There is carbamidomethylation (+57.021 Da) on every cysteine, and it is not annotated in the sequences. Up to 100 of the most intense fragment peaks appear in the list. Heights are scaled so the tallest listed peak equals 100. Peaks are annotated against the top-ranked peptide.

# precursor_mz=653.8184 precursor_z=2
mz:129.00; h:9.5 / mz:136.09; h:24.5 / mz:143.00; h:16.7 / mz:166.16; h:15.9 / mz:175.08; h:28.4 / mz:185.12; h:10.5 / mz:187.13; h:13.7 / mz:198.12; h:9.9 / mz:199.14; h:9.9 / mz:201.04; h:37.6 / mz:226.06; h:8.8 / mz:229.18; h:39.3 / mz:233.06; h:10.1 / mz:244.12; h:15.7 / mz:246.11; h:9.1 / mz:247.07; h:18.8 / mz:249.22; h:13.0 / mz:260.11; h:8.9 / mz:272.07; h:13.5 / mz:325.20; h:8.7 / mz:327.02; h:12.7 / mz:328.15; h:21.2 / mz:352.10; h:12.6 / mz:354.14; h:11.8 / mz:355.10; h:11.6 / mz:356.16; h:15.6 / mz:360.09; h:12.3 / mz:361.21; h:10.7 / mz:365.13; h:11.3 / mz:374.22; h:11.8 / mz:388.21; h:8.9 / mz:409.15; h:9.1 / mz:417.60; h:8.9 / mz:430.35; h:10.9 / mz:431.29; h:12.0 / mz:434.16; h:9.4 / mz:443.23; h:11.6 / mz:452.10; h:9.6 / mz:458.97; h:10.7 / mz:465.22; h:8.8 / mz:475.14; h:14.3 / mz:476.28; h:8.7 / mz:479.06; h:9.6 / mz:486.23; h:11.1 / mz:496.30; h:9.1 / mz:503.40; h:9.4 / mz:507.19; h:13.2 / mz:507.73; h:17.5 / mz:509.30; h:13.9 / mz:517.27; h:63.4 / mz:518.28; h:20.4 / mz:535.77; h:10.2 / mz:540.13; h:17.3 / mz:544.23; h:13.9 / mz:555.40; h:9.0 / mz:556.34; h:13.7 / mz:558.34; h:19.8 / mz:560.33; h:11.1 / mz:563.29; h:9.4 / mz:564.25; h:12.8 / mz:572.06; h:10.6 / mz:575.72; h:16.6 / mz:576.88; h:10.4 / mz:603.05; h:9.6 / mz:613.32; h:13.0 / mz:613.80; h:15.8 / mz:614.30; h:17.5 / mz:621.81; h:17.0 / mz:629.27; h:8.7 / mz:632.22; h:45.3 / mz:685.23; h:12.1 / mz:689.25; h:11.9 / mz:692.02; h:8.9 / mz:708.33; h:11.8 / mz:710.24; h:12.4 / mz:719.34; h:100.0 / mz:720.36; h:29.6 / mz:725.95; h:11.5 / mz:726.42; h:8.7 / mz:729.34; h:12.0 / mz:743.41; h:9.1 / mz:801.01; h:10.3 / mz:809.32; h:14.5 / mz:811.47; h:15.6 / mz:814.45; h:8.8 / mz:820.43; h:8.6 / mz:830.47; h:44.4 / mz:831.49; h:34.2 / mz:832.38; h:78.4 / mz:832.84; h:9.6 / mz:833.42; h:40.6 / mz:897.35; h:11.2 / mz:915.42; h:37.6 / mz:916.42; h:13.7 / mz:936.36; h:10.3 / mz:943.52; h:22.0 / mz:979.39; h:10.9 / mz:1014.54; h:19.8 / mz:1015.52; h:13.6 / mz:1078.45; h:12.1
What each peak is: y_1 +R (175.08), y_5 (517.27), y_6 +D (632.22), y_7 +S (719.34), y_8 +L (832.38), y_9 +M(+15.99) (979.39), y_10 +V (1078.45), b_2 +DI (229.18), b_3 +V (328.15), b_4 +M(+15.99) (475.14), y_3-NH3 (356.16), y_4-NH3 (443.23), y_6-H2O (614.30), a_2 (201.04), a_5 (560.33), y_5 M+1 (518.28), y_7 M+1 (720.36)
Peptide call: DIVM(+15.99)LSDGSPTR - 0.99
Modifications: oxidation on M4 | Precursor error: -0.9 ppm | Bond coverage: 7 of 11 | Source protein: NAD-dependent epimerase/dehydratase (Tery_2262, Q112T4) | Measured neutral mass: 1305.622 Da | Order not shown by the fragments: D1-I2, G8-T11

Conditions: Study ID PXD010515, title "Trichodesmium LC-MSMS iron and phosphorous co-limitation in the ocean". The analysed material came from Trichodesmium erythraeum IMS101. Conditions of this sample: strain: IMS101. Enzymatic digestion was performed using trypsin. Acquisition instrument: Orbitrap Fusion. Fragment masses are of low resolution, good to about 0.5 m/z.